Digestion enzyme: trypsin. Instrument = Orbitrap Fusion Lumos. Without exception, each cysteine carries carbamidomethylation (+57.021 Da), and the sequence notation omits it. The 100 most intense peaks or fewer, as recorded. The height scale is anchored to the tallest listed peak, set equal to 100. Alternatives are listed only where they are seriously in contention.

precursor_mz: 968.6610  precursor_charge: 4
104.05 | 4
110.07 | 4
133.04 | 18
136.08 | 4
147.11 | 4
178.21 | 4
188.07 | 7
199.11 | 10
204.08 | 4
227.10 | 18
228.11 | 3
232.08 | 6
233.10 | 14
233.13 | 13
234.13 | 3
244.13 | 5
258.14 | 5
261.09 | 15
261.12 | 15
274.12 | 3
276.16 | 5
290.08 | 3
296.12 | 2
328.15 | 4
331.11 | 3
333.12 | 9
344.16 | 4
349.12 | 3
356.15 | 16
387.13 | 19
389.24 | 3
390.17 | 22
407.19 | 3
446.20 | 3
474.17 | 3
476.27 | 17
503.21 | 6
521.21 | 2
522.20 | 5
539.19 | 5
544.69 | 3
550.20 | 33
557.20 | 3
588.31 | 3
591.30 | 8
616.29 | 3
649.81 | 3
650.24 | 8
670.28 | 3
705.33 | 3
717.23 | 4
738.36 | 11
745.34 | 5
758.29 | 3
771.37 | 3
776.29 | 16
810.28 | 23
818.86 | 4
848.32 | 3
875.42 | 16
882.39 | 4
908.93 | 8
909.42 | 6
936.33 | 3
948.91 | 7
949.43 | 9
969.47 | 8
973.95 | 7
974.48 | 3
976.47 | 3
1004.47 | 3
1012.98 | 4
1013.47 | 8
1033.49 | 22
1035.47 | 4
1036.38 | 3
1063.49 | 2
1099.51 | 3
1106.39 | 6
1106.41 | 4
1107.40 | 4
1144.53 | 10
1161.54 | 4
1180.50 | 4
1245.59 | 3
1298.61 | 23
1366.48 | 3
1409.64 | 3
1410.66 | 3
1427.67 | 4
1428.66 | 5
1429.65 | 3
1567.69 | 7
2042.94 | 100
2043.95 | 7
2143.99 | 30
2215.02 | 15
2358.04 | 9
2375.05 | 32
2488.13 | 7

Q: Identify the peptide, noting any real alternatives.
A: MEPYECPECSTLCATPEEFLEHQGTHFDSLEK (confidence 99%)

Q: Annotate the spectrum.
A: imm(M) at 104.05 | imm(H) at 110.07 | imm(C(cam)) at 133.04 | imm(Y) at 136.08 | y1 at 147.11 | internal TP at 199.11 | internal CA-CO at 204.08 | internal EP at 227.10 | internal EP isotope at 228.11 | internal CA at 232.08 | a2 at 233.10 | internal PY-CO at 233.13 | internal PY-CO isotope at 234.13 | y2-H2O at 258.14 | b2 at 261.09 | internal PY at 261.12 | internal LC at 274.12 | y2 at 276.16 | internal EC at 290.08 | internal TPE at 328.15 | internal CAT at 333.12 | internal PEE at 356.15 | internal ECP at 387.13 | y3 at 389.24 | internal EPY at 390.17 | internal TLCA at 446.20 | y4 at 476.27 | internal PEEF at 503.21 | b4 at 521.21 | internal PYEC at 550.20 | y5 at 591.30 | y11^2 at 649.81 | b5 at 650.24 | y12-H2O^2 at 705.33 | y6 at 738.36 | internal PEEFLE at 745.34 | internal PYECPE at 776.29 | b6 at 810.28 | y7 at 875.42 | y15^2 at 908.93 | y8 at 976.47 | y17-H2O^2 at 1012.98 | y17-NH3^2 at 1013.47 | y9 at 1033.49 | b8 at 1036.38 | y18-H2O^2 at 1063.49 | y19-NH3^2 at 1099.51 | y10-NH3 at 1144.53 | y10 at 1161.54 | y11 at 1298.61 | b11-H2O at 1366.48 | y12-H2O at 1409.64 | y12 at 1427.67 | y17 at 2042.94 | y17 isotope at 2043.95 | y18 at 2143.99 | y19 at 2215.02 | y20-NH3 at 2358.04 | y20 at 2375.05 | y21 at 2488.13

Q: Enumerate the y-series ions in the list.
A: y1, y2, y3, y4, y5, y6, y7, y8, y9, y10, y11, y12, y15, y17, y18, y19, y20 and y21.